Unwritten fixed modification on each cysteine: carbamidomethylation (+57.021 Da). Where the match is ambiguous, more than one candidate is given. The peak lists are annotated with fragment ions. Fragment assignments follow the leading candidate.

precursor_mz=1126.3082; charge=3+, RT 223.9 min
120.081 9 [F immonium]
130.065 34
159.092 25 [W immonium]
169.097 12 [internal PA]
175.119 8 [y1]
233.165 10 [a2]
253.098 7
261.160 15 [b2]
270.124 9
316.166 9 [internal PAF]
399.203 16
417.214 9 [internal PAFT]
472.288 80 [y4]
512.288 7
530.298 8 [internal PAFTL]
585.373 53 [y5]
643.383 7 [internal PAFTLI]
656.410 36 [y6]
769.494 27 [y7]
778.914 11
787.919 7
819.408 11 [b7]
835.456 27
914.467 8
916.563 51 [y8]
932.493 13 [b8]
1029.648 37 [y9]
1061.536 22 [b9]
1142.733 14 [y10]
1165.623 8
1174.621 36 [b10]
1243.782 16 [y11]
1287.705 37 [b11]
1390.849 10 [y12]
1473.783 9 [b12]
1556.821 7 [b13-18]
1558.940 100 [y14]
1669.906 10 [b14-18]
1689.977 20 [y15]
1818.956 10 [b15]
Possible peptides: {"FLLEGQMIELIWTIMPAFTLIFIALPSLR": "99%"}
Modifications: none | Precursor mass error: +8.4 ppm | Matched intensity: 84% | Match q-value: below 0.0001

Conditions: Biological source: Bombyx mori. Sample details: extract: HILIC glycopeptide enrichment, trypsin in-solution digest. Protein digestion was performed with trypsin. Run on Q Exactive HF, fragmented with HCD.